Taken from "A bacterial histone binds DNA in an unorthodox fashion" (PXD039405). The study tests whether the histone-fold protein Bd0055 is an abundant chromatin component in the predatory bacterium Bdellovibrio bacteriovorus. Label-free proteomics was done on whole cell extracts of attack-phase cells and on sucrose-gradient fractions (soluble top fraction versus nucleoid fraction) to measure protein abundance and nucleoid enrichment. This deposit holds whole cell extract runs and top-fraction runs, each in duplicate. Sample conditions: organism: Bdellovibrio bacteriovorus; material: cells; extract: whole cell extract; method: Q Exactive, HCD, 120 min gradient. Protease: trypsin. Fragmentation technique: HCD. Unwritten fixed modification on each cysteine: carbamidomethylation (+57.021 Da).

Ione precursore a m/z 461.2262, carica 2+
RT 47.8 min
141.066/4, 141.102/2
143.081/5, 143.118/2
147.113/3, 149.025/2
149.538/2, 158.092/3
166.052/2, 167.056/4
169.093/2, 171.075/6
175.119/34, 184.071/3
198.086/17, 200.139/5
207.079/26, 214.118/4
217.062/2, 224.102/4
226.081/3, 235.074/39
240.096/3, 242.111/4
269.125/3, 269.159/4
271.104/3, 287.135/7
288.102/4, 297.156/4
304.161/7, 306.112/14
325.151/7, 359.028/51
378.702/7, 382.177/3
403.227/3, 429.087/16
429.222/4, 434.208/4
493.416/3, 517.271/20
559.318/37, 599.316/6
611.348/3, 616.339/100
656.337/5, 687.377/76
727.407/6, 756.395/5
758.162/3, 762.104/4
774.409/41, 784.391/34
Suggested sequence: M(+15.99)SAGVGVER
Reliability: 0.99
Modifications: oxidation on M1
Theoretical neutral mass: 920.4386 Da
Mass error: -0.8 ppm
Bonds covered: 7 of 8
Protein match: Large ribosomal subunit protein bL19 (rplS, Q6ML99)
Location: 67-75
Protein's organism: Bdellovibrio bacteriovorus
Residues the ladder does not order: V5-G6
Matched peaks:
158.092	y1-NH3
171.075	b2-CH4SO
175.119	y1
207.079	a2
214.118	internal GVG
217.062	b2-H2O
235.074	b2
242.111	b3-CH4SO
287.135	y2-NH3
288.102	b3-H2O
304.161	y2
306.112	b3
378.702	y8-H2O^2
403.227	y3
559.318	y5
599.316	y6-NH3
616.339	y6
687.377	y7
756.395	y8-H2O
774.409	y8